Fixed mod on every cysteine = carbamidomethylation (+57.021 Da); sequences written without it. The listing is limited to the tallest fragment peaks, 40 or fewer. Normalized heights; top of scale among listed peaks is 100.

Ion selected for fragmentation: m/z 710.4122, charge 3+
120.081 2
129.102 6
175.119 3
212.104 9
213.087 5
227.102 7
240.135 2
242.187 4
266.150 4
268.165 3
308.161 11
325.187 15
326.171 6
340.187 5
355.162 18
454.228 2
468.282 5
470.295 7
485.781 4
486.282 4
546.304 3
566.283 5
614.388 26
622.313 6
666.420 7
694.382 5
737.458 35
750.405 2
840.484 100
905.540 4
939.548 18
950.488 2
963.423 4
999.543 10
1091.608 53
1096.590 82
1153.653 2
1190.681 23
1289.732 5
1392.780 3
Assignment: KIDLPVAPAADVVPEPELKK
Conf.: very high, 99%
Mods: none | Formula: C98H165N23O29 | Theoretical neutral mass: 2128.2144 Da | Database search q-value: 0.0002 | Protein's organism: Trichoplusia ni | Neutral mass: 2128.215 Da
Peak annotations: 614.388 y5, 840.484 y7 +PE, 939.548 y8 +V, 1153.653 y10 +DV, 1392.780 y13 +PAA, 242.187 b2 +KI, 470.295 b4 +DL, 666.420 b6 +PV, 737.458 b7 +A, 905.540 b9 +PA, 1091.608 b11 +AD, 546.304 b11 2+, 1190.681 b12 +V, 1289.732 b13 +V, 129.102 y1-H2O, 340.187 b3-NH3, 227.102 internal PE, 240.135 internal APA, 268.165 internal PVA, 326.171 internal DLP, 355.162 internal PAAD, 454.228 internal PAADV, 468.282 internal PELK, 566.283 internal PEPEL, 694.382 internal PEPELK

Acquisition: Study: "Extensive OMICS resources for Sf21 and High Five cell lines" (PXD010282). Species in the dataset: Spodoptera frugiperda and Trichoplusia ni. Sample conditions: strain: High Five; material: cells; extract: tryptic peptides, high pH reversed-phase prefractionated; method: MaxQuant Andromeda peak list, HCD FTMS. The protease here was trypsin. Where isotope peaks gave a fragment's charge, it was converted to its singly charged m/z.